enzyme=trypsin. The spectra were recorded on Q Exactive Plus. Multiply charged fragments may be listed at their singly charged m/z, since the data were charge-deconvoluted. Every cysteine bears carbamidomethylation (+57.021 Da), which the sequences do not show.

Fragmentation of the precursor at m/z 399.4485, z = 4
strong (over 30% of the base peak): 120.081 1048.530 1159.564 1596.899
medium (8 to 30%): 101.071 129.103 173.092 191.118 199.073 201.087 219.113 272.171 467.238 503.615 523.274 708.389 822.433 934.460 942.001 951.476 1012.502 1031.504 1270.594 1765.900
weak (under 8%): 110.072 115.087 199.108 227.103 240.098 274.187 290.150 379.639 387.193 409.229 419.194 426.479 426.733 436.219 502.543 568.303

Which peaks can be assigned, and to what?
{"y2": 272.171, "y3": 409.229, "y4": 523.274, "y6": 708.389, "y7": 822.433, "y8": 951.476, "y9": 1048.530, "b2": 219.113, "b3": 290.150, "b4": 419.194, "y8-H2O++": 467.238, "y9-NH3": 1031.504, "y10-NH3": 1159.564, "a2": 191.118, "int(AE-CO)": 173.092, "int(PE-CO)": 199.108, "int(AE)": 201.087, "int(PE)": 227.103, "imm(Q)": 101.071, "imm(H)": 110.072, "imm(F)": 120.081}

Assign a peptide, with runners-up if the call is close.
FAAEQPENGKNHPR
Posterior probability: 99%

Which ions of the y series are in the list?
y2, y3, y4, y6, y7, y8 and y9.

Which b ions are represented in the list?
b2, b3 and b4.

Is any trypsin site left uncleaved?
The number of missed sites is 1: after K10.

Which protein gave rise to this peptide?
Respiratory nitrate reductase 1 alpha chain (narG, P09152), residues 695 to 708.